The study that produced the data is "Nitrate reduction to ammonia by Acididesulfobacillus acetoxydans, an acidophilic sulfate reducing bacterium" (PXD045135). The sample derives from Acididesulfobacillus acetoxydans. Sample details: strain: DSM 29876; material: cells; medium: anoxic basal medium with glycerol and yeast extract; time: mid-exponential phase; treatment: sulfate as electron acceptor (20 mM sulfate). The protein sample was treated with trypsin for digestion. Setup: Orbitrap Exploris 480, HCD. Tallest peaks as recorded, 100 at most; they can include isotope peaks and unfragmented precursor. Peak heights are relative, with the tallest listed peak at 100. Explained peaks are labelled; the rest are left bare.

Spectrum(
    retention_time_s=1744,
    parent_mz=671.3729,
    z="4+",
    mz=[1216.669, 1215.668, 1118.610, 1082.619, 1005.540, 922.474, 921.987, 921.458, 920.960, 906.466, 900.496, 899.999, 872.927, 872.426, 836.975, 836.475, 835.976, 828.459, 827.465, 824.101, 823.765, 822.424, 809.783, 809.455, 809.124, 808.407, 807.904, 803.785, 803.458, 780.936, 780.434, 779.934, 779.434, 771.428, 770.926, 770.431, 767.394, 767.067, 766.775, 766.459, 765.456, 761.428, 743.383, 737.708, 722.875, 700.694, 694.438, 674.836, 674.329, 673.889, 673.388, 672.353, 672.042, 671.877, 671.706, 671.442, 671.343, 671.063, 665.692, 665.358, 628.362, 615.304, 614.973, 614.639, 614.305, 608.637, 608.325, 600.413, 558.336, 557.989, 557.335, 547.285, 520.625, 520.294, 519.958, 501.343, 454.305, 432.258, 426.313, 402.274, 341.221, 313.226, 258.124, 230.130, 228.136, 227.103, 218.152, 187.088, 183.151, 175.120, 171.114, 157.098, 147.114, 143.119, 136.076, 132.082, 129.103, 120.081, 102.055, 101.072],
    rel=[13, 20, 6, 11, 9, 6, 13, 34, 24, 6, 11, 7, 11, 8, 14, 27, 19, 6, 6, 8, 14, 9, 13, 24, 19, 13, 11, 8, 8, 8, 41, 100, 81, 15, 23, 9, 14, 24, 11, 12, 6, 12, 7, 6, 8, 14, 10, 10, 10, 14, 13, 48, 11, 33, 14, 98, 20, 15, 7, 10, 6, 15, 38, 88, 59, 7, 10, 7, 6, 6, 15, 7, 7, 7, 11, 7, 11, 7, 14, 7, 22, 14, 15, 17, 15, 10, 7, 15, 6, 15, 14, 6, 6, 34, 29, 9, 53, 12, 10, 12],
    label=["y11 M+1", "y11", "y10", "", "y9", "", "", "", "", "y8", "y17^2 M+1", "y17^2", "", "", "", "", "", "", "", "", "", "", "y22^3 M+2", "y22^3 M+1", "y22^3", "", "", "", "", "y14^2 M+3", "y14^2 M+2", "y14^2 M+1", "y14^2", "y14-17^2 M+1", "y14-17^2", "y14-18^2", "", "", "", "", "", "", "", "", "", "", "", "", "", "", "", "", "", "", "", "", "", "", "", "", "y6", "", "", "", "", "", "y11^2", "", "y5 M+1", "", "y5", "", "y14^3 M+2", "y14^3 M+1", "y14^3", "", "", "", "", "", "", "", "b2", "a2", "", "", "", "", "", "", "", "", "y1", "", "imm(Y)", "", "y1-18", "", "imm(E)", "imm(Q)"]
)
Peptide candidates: {"AWQTLRQPGSTIKPLVDYAPALEK": "fairly high"}
Theoretical neutral mass: 2681.4541 Da | Error: +3.1 ppm | Bond coverage: 10 of 23 | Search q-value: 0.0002